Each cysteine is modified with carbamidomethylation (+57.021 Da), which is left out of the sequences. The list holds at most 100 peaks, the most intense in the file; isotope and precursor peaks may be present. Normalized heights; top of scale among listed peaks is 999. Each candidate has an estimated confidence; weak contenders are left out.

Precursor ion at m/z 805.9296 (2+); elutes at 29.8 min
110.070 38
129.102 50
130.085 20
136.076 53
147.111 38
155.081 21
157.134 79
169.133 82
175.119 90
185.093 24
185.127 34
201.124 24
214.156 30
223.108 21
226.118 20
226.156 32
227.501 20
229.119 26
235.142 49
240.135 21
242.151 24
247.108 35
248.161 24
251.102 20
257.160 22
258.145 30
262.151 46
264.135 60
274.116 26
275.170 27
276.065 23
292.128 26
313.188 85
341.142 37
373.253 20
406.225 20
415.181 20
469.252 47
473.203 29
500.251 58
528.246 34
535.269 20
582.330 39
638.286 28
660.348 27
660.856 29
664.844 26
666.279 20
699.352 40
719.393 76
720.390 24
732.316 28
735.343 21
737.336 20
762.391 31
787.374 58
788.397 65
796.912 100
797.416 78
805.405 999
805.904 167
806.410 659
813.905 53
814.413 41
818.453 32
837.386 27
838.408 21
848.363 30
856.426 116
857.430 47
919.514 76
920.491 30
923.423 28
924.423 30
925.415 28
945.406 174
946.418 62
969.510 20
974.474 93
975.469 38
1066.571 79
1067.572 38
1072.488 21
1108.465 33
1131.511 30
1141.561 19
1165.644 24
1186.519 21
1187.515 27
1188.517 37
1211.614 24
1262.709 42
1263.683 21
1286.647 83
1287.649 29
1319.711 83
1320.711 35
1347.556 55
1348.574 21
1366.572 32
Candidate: QYGPVFTVHLGHQK, 99%
Precursor mass error: +5.0 ppm; Cleavages seen: 11 of 13; Measured neutral mass: 1609.845 Da; Order not fixed by the main ion series: Q1-Y2, G11-H12
Peak labels: 147.111 = y1 | 275.170 = y2 | 469.252 = y4 | 582.330 = y5 | 719.393 = y6 | 818.453 = y7 | 919.514 = y8 | 1066.571 = y9 | 1165.644 = y10 | 1262.709 = y11 | 1319.711 = y12 | 660.348 = y12²⁺ | 292.128 = b2 | 129.102 = y1-H2O | 130.085 = y1-NH3 | 257.160 = y2-H2O | 258.145 = y2-NH3 | 274.116 = b2-H2O | 528.246 = b5-NH3 | 264.135 = a2 | 796.912 = precursor-H2O²⁺ | 110.070 = imm H | 136.076 = imm Y | 660.856 = y12²⁺ isotope | 720.390 = y6 isotope | 797.416 = precursor-H2O²⁺ isotope | 1067.572 = y9 isotope | 1320.711 = y12 isotope

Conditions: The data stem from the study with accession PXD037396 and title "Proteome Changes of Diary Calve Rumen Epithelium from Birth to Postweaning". The sample originates from Bos taurus. Recorded for this sample: strain: Holstein; material: rumen epithelium. The enzyme used for digestion was trypsin. MS2 spectra: HCD, acquired on Q Exactive HF.